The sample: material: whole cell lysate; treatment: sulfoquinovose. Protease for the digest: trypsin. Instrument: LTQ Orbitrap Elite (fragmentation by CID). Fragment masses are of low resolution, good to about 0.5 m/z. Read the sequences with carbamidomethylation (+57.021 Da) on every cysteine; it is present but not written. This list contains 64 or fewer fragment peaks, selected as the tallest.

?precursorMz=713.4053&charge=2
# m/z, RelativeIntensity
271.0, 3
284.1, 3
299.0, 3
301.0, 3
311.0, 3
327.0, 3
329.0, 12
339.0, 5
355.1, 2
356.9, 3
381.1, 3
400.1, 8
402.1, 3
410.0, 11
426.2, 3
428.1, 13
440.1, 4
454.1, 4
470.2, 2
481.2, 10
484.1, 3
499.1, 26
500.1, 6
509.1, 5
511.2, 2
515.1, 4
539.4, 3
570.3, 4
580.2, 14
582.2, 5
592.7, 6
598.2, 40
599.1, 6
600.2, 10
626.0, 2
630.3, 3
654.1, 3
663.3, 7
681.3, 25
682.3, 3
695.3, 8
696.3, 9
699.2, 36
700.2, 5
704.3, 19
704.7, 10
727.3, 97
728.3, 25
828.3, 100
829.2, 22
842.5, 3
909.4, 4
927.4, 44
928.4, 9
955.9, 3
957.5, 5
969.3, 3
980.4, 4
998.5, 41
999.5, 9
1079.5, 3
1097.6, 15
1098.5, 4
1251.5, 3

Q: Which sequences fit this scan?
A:
- ASAVVAVTPDLVQR (confidence 99%)

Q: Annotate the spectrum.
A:
mz,ion
301.0,a4
311.0,b4-H2O
329.0,b4
400.1,a5
402.1,y3
410.0,b5-H2O
428.1,b5
481.2,b6-H2O
499.1,b6
500.1,b6 isotope
515.1,y4
570.3,a7
580.2,b7-H2O
598.2,b7
599.1,b7 isotope
630.3,y5
681.3,b8-H2O
682.3,b8-H2O isotope
699.2,b8
700.2,b8 isotope
704.3,prec-H2O++
727.3,y6
728.3,y6 isotope
828.3,y7
829.2,y7 isotope
909.4,y8-H2O
927.4,y8
928.4,y8 isotope
980.4,y9-H2O
998.5,y9
999.5,y9 isotope
1079.5,y10-H2O
1097.6,y10
1098.5,y10 isotope
1251.5,b13

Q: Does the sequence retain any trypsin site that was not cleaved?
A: No.